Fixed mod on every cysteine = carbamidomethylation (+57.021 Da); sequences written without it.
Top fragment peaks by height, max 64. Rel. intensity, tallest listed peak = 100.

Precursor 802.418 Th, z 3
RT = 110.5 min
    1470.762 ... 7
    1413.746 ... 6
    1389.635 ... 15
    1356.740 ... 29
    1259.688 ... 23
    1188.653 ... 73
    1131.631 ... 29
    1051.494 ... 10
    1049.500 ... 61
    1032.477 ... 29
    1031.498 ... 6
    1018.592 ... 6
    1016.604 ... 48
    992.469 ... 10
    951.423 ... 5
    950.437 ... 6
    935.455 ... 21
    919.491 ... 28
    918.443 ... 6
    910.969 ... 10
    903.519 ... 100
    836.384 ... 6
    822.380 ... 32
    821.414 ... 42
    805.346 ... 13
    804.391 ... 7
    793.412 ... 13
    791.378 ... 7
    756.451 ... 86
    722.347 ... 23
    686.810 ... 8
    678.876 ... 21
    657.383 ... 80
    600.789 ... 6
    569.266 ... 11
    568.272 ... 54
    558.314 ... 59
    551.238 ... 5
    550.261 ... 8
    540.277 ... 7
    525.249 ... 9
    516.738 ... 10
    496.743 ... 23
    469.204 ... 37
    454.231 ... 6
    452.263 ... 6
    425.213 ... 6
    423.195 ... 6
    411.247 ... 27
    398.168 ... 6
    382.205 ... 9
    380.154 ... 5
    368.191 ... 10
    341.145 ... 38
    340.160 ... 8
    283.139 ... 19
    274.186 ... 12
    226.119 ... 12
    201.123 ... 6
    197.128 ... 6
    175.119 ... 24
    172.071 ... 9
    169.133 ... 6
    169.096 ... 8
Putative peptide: PVGQGEPGVNGGPAGDLFVVFHVR (60%); alternatively VPGQGEPGVNGGPAGDLFVVFHVR (15%)
These differ by one swap of neighbours.
Peak annotations under the best match: 169.096 int. PA; 169.133 a2; 172.071 int. NG; 175.119 y1; 197.128 b2; 226.119 int. GPA; 274.186 y2; 283.139 int. GGPA; 341.145 int. GEPG; 368.191 int. PGVN; 382.205 b4; 411.247 y3; 425.213 int. PGVNG; 452.263 y7^2; 454.231 int. PAGDL; 540.277 a6; 550.261 b6-H2O; 558.314 y4; 568.272 b6; 657.383 y5; 678.876 y12^2; 722.347 b8; 756.451 y6; 804.391 b9-NH3; 821.414 b9; 903.519 y7; 910.969 y18-NH3^2; 919.491 y18^2; 935.455 b10; 1016.604 y8; 1031.498 b12-H2O; 1032.477 b12-NH3; 1049.500 b12; 1131.631 y9; 1188.653 y10; 1259.688 y11; 1356.740 y12; 1389.635 b16

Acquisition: Taxon: Bacillus atrophaeus ATCC 9372. Conditions of this sample: strain: ATCC 9372; material: spores; extract: SDS-PAGE single band, trypsin digest. Digest: trypsin. Instrument of acquisition: Q Exactive HF.